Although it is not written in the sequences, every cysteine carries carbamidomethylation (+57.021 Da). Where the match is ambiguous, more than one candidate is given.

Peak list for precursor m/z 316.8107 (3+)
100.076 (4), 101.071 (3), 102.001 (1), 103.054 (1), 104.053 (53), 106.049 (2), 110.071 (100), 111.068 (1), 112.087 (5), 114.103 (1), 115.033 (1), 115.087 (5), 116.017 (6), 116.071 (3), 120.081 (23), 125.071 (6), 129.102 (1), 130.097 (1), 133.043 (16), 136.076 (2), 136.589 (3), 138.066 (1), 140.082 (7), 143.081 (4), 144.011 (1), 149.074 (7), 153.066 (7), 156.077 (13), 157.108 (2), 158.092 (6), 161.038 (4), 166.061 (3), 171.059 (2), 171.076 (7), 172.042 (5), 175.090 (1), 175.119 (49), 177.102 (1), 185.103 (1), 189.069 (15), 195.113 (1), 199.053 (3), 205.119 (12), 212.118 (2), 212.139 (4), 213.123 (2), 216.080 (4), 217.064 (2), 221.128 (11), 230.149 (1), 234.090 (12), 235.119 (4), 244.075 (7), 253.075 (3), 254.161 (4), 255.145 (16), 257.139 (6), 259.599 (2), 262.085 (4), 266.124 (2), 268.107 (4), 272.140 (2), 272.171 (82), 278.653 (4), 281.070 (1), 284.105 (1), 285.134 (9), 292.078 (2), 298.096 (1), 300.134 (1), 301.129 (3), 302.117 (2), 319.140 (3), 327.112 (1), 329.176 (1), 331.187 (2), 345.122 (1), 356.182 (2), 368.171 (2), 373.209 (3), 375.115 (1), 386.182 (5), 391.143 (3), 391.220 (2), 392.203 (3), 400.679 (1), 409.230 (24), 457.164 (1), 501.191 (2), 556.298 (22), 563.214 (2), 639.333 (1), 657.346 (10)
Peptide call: MCTFHPR (confidence 98%)
PTMs: only the fixed ones; Calculated monoisotopic mass: 947.4106 Da; Precursor mass error: -0.3 ppm; Bond coverage: 5 of 6; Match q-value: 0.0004; Observed mass: 947.410 Da
Peak annotations: 175.119 [y1], 272.171 [y2], 136.589 [y2++], 409.230 [y3], 205.119 [y3++], 556.298 [y4], 278.653 [y4++], 657.346 [y5], 329.176 [y5++], 292.078 [b2], 157.108 [y1-H2O], 158.092 [y1-NH3], 254.161 [y2-H2O], 255.145 [y2-NH3], 391.220 [y3-H2O], 392.203 [y3-NH3], 639.333 [y5-H2O], 400.679 [y6-NH3++], 375.115 [b3-H2O], 234.090 [internal CT-CO], 235.119 [internal HP], 244.075 [internal CT-H2O], 257.139 [internal FH-CO], 262.085 [internal CT], 285.134 [internal FH], 368.171 [internal TFH-H2O], 386.182 [internal TFH], 104.053 [Imm-M], 110.071 [Imm-H], 112.087 [Imm-R-NH3], 120.081 [Imm-F], 133.043 [Imm-C(cam)]

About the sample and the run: Sample species: Mus musculus. The study used heparin affinity proteomics to identify heparin-binding proteins in pancreas and plasma of normal mice and mice with caerulein-induced acute pancreatitis. This dataset covers the heparin-bound fraction of plasma from normal mice and mice with acute pancreatitis. The sample: strain: CD1; material: plasma; extract: heparin-bound fraction; health: normal pancreas. The proteins underwent trypsin digestion. Tandem mass spectra were obtained on Q Exactive.